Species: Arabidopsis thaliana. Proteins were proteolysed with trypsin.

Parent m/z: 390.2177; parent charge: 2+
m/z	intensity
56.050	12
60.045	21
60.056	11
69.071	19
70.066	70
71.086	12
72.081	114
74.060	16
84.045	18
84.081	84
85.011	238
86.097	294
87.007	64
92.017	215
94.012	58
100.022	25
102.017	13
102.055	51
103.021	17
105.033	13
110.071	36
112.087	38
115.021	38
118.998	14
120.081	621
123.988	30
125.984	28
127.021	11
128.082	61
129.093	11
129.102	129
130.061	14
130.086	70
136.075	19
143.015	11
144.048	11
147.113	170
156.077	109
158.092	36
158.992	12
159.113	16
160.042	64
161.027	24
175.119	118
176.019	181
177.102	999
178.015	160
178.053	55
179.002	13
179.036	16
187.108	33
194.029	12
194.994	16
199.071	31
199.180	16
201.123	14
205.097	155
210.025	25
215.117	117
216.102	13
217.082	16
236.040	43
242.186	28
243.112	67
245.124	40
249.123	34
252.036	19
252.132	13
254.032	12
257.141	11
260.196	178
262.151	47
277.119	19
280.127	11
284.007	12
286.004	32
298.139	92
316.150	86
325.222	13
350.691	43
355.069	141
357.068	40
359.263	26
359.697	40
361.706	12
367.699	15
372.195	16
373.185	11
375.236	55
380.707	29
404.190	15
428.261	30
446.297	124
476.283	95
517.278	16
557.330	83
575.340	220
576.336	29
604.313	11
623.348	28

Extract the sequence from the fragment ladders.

Precursor record: m/z 390.2177 | charge 2+ | neutral mass 778.421 Da.

y-ion ladder, read starting at the C-terminus, from H2O plus a proton (19.018):
y1 147.113: +128.095 = K
y2 260.196: +113.083 = L/I
y3 359.263: +99.067 = V
y4 446.297: +87.034 = S
y5 575.340: +129.043 = E
From the final y ion to the full peptide (MH+): 204.09 = possibly F + G (order not shown)

Putting the steps together: [gap 204.09]ESVLK. This is not a full sequence. Leu and Ile weigh the same, so both are written L.

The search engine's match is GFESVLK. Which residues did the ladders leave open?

GF weighs 204.090, for the gap of 204.09.
The whole peptide comes to 778.423 Da, against 778.421 measured.

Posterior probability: 0.99
Ions assigned:
- 60.045: immonium S
- 72.081: immonium V
- 84.045: immonium E-H2O
- 84.081: immonium K-NH3
- 86.097: immonium L/I
- 102.055: immonium E
- 120.081: immonium F
- 129.102: y(1)-H2O
- 130.086: y(1)-NH3
- 147.113: y(1)
- 159.113: int(SV-CO)
- 177.102: a(2)
- 187.108: int(SV)
- 199.071: int(ES-H2O)
- 205.097: b(2)
- 217.082: int(ES)
- 242.186: y(2)-H2O
- 249.123: int(FE-CO)
- 260.196: y(2)
- 277.119: int(FE)
- 298.139: int(ESV-H2O)
- 316.150: int(ESV)
- 359.263: y(3)
- 361.706: y(6)++
- 446.297: y(4)
- 557.330: y(5)-H2O
- 575.340: y(5)